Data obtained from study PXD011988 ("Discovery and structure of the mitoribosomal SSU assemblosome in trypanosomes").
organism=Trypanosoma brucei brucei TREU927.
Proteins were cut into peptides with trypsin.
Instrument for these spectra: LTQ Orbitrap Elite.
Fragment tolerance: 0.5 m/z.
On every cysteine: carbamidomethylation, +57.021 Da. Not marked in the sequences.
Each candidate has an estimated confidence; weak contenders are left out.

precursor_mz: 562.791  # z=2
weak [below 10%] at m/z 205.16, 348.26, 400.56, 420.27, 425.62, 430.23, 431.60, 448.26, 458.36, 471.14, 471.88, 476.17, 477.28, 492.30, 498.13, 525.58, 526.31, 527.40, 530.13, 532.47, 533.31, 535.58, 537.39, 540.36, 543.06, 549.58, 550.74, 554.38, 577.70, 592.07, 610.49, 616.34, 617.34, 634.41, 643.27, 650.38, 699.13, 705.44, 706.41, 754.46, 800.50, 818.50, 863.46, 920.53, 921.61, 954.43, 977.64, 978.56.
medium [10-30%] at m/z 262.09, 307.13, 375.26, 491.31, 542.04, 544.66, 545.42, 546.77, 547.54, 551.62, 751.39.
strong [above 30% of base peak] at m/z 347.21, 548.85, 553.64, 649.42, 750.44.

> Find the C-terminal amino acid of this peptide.
Lysine, K.

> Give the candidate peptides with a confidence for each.
FGGITSAAICK, near certain, 99%

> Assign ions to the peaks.
* 205.16 = b(2)
* 262.09 = b(3)
* 307.13 = y(2)
* 347.21 = a(4)
* 375.26 = b(4)
* 420.27 = y(3)
* 448.26 = a(5)
* 458.36 = b(5)-18
* 491.31 = y(4)
* 492.30 = y(4) iso1
* 545.42 = b(6)-18 or y(5)-17
* 553.64 = precursor-18^2
* 616.34 = b(7)-18
* 617.34 = b(7)-18 iso1
* 634.41 = b(7)
* 649.42 = y(6)
* 650.38 = y(6) iso1
* 705.44 = b(8)
* 706.41 = b(8) iso1
* 750.44 = y(7)
* 751.39 = y(7) iso1
* 800.50 = b(9)-18
* 818.50 = b(9)
* 863.46 = y(8)
* 920.53 = y(9)
* 921.61 = y(9) iso1
* 977.64 = y(10)
* 978.56 = b(10)

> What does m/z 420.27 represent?
Assignment for m/z 420.27: y(3), i.e. the last 3 residues (ICK), charge 1+.

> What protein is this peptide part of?
Polyadenylate-binding protein (Tb09.211.0930, Q38E63), residues 226 to 236.

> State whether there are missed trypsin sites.
No.